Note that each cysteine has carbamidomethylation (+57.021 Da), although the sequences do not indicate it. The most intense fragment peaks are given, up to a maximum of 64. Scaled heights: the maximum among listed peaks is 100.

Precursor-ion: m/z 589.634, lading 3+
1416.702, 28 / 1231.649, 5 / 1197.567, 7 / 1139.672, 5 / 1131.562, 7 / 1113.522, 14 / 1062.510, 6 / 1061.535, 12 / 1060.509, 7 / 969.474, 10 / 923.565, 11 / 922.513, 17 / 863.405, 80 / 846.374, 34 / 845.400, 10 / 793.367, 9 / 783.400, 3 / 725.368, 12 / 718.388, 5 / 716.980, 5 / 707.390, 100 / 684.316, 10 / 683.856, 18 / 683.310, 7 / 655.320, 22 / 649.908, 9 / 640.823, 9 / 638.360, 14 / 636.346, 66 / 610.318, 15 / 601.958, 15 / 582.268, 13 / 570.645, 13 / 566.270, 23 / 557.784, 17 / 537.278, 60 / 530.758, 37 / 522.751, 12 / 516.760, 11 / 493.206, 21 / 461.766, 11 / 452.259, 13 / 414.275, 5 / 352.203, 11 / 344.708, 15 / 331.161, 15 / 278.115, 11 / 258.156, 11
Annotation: internal GGY (278.115); b9^2 (530.758); y4 (537.278); b10^2 (566.270); y5 (636.346); y11-18^2 (655.320); b7 (683.310); y12-18^2 (683.856); y6 (707.390); b8 (846.374); b9 (1060.509); b10-18 (1113.522); b10 (1131.562); b12 (1416.702)
Candidates:
#1 RPEGEGGYK(+86.04)AVWFGK: 0.40
Neutral mass: 1765.880 Da

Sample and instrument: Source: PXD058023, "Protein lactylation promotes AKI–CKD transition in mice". The sample under study is from Mus musculus. Sample details: material: kidney. The proteins had been digested by trypsin. For these measurements the instrument was timsTOF Pro. Peaks come from MaxQuant's processed lists, in which most multiply charged fragments are given as 1+.